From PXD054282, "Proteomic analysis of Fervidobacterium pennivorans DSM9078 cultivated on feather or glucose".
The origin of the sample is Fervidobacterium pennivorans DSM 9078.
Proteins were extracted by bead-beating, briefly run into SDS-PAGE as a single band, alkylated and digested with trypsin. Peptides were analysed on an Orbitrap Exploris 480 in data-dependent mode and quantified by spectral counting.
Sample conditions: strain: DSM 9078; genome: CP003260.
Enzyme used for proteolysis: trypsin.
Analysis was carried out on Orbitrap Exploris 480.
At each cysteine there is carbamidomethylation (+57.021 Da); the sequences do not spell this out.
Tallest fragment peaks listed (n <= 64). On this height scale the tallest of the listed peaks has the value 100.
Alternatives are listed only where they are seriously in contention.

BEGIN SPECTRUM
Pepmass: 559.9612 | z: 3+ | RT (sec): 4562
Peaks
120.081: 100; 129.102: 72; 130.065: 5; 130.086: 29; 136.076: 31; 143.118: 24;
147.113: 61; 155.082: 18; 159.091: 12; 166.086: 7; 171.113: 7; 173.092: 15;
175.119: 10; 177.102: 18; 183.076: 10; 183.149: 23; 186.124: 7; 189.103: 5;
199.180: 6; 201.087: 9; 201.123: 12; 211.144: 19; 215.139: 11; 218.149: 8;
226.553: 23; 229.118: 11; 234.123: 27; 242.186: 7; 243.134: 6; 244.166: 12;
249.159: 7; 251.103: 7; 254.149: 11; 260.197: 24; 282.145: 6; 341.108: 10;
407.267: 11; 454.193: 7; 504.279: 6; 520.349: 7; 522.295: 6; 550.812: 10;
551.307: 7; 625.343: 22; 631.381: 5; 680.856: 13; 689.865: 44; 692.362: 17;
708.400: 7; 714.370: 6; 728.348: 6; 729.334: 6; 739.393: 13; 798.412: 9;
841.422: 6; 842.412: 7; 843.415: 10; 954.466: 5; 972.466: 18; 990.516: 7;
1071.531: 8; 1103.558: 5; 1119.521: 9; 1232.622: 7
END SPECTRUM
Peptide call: EAVEELRETVDFLK (prob. 99%)
Mods: none
Calculated mass: 1676.8621 Da
Mass error: -0.2 ppm
Intensity explained: 47%
Bond coverage: 8 of 13
Source protein: ATP-dependent zinc metalloprotease FtsH (ftsH, H9UAJ7)
Organism: Fervidobacterium pennivorans
Order taken from the database: E1-A2, E5-L6, R7-V10
Matched peaks:
ion	m/z
imm(F)	120.081
y1-H2O	129.102
y1	147.113
y11++	689.865
y1-NH3	130.086
y2	260.197
y10++	625.343
a2	173.092
y12++	739.393
y11-H2O++	680.856
y3	407.267
b2-H2O	183.076
b2	201.087
y2-H2O	242.186
y8++	504.279
y4	522.295
b3-H2O	282.145